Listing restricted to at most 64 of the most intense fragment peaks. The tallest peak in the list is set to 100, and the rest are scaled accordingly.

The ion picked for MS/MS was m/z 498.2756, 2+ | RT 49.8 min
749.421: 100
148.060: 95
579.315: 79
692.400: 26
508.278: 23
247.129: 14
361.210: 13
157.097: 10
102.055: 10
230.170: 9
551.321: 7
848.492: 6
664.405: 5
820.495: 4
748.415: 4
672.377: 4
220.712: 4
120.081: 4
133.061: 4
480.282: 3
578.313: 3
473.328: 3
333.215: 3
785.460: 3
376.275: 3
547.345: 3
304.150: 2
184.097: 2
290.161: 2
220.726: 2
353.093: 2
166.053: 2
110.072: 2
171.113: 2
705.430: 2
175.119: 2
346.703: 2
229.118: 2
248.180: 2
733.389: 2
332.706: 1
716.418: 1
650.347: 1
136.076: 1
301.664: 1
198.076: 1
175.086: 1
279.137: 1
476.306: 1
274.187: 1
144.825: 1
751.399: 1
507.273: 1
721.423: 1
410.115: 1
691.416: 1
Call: (tmt)-MFAIGVE
Probability correct: 0.95
PTMs: a TMT 6/10/11-plex tag on the N-terminus
Elemental formula: C43[13C]4H75N8[15N]O12S
Calculated monoisotopic mass: 994.5360 Da
Cleavages seen: 6 of 6
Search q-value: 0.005
Protein match: Lrp/AsnC family transcriptional regulator (DQK91_05615, A0A6P1ZI76)
Residues: 86-92
Order not fixed by the main ion series: none
Peak assignments:
148.060 → y1
247.129 → y2
304.150 → y3
361.210 → b1
508.278 → b2
579.315 → b3
692.400 → b4
749.421 → b5
848.492 → b6
229.118 → y2-H2O
333.215 → a1
480.282 → a2
551.321 → a3
664.405 → a4
721.423 → a5
820.495 → a6
157.097 → internal GV
171.113 → internal IG
102.055 → imm E
120.081 → imm F
230.170 → tag ion

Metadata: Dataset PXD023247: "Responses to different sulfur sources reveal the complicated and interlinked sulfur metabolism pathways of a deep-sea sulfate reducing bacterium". The sample originates from Oceanidesulfovibrio marinus. The proteins underwent trypsin digestion. Mass spectrometer Q Exactive Plus, fragmentation HCD.